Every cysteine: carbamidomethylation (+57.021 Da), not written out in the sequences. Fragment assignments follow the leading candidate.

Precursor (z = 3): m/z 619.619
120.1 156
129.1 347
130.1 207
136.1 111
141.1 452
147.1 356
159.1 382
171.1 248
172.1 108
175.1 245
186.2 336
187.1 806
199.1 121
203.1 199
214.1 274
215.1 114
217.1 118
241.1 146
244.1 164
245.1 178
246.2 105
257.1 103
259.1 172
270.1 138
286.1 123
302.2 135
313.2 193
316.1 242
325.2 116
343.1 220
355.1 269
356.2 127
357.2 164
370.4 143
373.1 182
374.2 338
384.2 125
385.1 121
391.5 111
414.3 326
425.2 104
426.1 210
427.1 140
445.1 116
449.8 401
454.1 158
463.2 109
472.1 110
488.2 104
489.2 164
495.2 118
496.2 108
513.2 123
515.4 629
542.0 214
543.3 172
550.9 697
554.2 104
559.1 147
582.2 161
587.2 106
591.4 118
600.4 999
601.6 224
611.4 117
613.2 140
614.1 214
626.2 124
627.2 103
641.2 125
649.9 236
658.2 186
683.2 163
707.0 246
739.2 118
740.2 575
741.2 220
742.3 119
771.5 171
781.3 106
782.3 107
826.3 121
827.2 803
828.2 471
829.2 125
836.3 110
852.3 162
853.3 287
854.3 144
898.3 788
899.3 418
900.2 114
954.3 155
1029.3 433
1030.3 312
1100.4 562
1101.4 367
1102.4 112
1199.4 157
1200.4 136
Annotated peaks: y1 +K at 147.1 | y4 +GAV at 374.2 | y5 +D at 489.2 | y6 +H at 626.2 | y7 +G at 683.2 | y8 +G at 740.2 | y9 +S at 827.2 | y9^2 at 414.3 | y10 +A at 898.3 | y10^2 at 449.8 | y11 +M at 1029.3 | y11^2 at 515.4 | y12 +A at 1100.4 | y12^2 at 550.9 | y13 +V at 1199.4 | y13^2 at 600.4 | y14^2 +V at 649.9 | y16^2 +EN at 771.5 | b4 at 445.1 | b6 +NV at 658.2 | y5-NH3 at 472.1 | b7-H2O at 739.2 | y3^2 or a2 at 159.1 | b5 or b11^2 at 559.1 | y8 13C at 741.2 | y10 13C at 899.3 | y12 13C at 1101.4 | y13 13C at 1200.4
ID: ADEENVVAMASGGHDGAVK
Match confidence: 0.99
Modifications: none
Explained intensity: 44%
Bond coverage: 14 of 18
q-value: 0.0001
Source protein: SD09427p (U4-U6-60K, Q9VVI0)
Neutral mass: 1855.835 Da
Order not fixed by the main ion series: A1-E3, G16-V18

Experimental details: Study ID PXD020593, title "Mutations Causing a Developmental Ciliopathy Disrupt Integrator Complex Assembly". Organisms in this study: Drosophila melanogaster and Homo sapiens. Experimental condition: strain: S2. Digestion was done with trypsin. These spectra were measured on Orbitrap Fusion. Expect fragment mass errors of up to 0.5 m/z.